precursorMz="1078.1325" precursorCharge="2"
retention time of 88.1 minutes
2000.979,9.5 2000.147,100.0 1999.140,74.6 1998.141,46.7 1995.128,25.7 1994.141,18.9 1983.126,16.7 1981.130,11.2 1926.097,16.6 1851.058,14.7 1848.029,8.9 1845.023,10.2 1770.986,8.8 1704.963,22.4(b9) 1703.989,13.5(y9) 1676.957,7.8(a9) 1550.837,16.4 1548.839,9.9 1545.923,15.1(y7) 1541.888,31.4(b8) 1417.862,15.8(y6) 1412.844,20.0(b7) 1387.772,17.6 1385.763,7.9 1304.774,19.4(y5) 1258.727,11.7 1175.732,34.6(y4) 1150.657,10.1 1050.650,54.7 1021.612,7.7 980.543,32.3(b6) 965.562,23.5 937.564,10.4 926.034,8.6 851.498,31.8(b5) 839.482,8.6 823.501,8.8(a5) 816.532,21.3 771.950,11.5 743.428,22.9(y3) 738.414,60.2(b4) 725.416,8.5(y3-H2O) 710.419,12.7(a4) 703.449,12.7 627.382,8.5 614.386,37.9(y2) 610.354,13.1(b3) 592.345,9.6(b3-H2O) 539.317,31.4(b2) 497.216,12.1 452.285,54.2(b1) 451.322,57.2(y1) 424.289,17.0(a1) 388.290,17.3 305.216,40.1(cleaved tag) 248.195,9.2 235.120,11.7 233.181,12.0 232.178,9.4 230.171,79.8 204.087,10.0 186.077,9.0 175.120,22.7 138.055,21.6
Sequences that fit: {"(tmtpro)-FSAQLEK(tmtpro)EYK(tmtpro)": "strong"}
Elemental formula: C81[13C]21H162N16[15N]6O27 | Theoretical neutral mass: 2154.2506 Da | Precursor error: -0.1 ppm | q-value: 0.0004 | Source protein: Glycogen phosphorylase, brain form (Pygb, Q8CI94) | Measured neutral mass: 2154.250 Da | Order not fixed by the main ion series: none

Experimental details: Sample organism: Mus musculus. Experimental condition: run type: fraction series; material: cerebellum; fraction: 20. Digested with trypsin. Run on Orbitrap Exploris 480, fragmented with HCD.